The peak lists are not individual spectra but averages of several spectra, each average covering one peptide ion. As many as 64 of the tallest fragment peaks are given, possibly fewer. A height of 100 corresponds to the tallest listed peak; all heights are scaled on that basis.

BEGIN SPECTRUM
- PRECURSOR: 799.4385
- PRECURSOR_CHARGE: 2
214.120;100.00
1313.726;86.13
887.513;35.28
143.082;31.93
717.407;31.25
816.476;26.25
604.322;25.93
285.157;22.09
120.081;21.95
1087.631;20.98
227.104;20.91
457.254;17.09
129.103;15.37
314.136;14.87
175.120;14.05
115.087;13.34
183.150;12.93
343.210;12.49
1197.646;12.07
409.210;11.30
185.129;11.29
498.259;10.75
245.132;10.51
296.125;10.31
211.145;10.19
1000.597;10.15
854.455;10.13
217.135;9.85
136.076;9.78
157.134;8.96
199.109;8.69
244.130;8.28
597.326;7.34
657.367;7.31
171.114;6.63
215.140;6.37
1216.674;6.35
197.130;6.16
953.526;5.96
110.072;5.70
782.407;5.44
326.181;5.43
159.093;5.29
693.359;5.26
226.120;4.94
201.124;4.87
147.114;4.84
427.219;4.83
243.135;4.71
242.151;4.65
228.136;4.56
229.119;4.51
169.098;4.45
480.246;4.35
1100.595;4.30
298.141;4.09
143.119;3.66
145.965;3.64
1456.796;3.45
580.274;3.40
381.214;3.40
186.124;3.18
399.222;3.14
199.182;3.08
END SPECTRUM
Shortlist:
* (carb)-VAAPESLAVLFNPAR (99%)
Modifications: carbamylation on the N-terminus
Monoisotopic mass: 1596.8624 Da
Share of listed intensity explained: 76%
Source protein: Uncharacterized protein YncE (yncE, P76116)
Residues: 269-283
Fragment ions:
- 115.087: a1
- 120.081: F immonium
- 143.082: b1
- 143.119: int AV-CO
- 157.134: int LA-CO
- 169.098: int AP
- 171.114: int AV
- 175.120: y1
- 185.129: int LA
- 186.124: a2
- 199.109: int PE-CO
- 201.124: int SL
- 214.120: b2
- 227.104: int PE
- 285.157: b3
- 296.125: int PES-H2O
- 298.141: int APE
- 314.136: int PES
- 326.181: y3-NH3
- 343.210: y3
- 427.219: int PESL
- 457.254: y4
- 498.259: int PESLA
- 580.274: b6-H2O
- 597.326: int PESLAV
- 604.322: y5
- 657.367: y12^2
- 693.359: b7-H2O
- 717.407: y6
- 782.407: b8
- 816.476: y7
- 887.513: y8
- 1000.597: y9
- 1087.631: y10
- 1216.674: y11
- 1313.726: y12

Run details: Biological source: Escherichia coli. Fragmentation mode: HCD.